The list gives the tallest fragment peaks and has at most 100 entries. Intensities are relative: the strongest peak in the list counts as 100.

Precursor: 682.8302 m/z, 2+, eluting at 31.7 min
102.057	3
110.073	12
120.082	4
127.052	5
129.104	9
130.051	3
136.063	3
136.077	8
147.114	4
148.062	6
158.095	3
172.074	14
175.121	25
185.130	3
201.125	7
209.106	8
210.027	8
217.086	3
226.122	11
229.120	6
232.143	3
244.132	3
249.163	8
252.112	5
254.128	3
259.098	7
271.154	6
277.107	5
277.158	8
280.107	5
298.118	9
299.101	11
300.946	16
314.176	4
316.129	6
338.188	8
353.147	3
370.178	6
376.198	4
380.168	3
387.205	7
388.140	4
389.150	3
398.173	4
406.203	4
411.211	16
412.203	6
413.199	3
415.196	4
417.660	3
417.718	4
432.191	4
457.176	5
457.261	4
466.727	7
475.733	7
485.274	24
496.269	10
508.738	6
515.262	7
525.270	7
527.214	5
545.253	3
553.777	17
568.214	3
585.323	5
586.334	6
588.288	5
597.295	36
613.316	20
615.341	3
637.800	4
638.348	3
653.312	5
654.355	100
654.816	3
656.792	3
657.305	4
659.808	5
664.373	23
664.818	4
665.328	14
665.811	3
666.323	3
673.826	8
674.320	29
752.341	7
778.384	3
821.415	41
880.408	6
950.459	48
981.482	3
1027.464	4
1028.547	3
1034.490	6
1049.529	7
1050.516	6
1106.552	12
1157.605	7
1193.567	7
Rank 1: GNSGVEHAQFYR (0.99)
Modified residues: none; Chemical formula: C59H85N19O19; Precursor error: +13.9 ppm; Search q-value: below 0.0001
Peaks accounted for:
102.057 → immonium E
110.073 → immonium H
120.082 → immonium F
136.077 → immonium Y
158.095 → y1-NH3
172.074 → b2
175.121 → y1
201.125 → int(VE-CO)
209.106 → int(HA)
226.122 → int(SGV-H2O)
229.120 → int(VE)
244.132 → int(SGV)
298.118 → b4-H2O
299.101 → b4-NH3
316.129 → b4
338.188 → y2
387.205 → a5
398.173 → b5-NH3
411.211 → y6++
415.196 → b5
432.191 → b9-NH3++
466.727 → y7-H2O++
475.733 → y7++
525.270 → y8++
527.214 → b6-NH3
553.777 → y9++
588.288 → y10-H2O++
597.295 → y10++
613.316 → y4
673.826 → parent-H2O++
674.320 → parent-NH3++
752.341 → b8
821.415 → y6
880.408 → b9
950.459 → y7
1027.464 → b10
1049.529 → y8
1106.552 → y9

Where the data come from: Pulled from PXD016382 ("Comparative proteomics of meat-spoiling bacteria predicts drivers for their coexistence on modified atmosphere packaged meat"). Sample details: material: bacterial cells; medium: meat simulation medium; time: exponential growth phase. Enzymatic digestion was performed using trypsin. Precursors were fragmented using HCD; instrument: Q Exactive HF-X.